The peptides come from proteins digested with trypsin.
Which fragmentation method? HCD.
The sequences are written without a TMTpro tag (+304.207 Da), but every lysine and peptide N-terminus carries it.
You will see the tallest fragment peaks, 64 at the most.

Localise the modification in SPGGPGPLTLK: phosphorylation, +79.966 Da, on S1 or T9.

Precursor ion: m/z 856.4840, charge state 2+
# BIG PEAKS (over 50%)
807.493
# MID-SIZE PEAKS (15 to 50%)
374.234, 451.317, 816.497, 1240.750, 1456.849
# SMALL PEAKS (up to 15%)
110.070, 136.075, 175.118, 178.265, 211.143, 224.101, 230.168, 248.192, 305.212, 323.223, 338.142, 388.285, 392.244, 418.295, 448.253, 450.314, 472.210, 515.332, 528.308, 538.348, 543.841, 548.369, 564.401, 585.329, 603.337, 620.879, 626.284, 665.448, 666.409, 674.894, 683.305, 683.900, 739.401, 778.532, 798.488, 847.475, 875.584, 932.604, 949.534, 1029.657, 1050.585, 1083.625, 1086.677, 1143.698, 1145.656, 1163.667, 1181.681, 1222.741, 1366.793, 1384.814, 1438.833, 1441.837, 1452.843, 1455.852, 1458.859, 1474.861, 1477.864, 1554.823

Putting the modification on S1 matches y7 at 1029.657, y8 at 1086.677 and y10 at 1240.750; putting it on T9 does not. The peptide is S(+79.97)PGGPGPLTLK; the site is S1.

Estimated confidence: very strong, 99%
Fragment annotation: 211.143 [internal PL], 305.212 [whole tag], 451.317 [y1], 472.210 [b1], 515.332 [y7++], 528.308 [b3-H3PO4], 543.841 [y8++], 564.401 [y2], 585.329 [b4-H3PO4], 620.879 [y10++], 626.284 [b3], 665.448 [y3], 683.305 [b4], 739.401 [b6-H3PO4], 778.532 [y4], 807.493 [prec-H3PO4++], 847.475 [prec-H2O++], 875.584 [y5], 932.604 [y6], 949.534 [b8-H3PO4], 1029.657 [y7], 1050.585 [b9-H3PO4], 1086.677 [y8], 1143.698 [y9], 1163.667 [b10-H3PO4], 1222.741 [y10-H2O], 1240.750 [y10]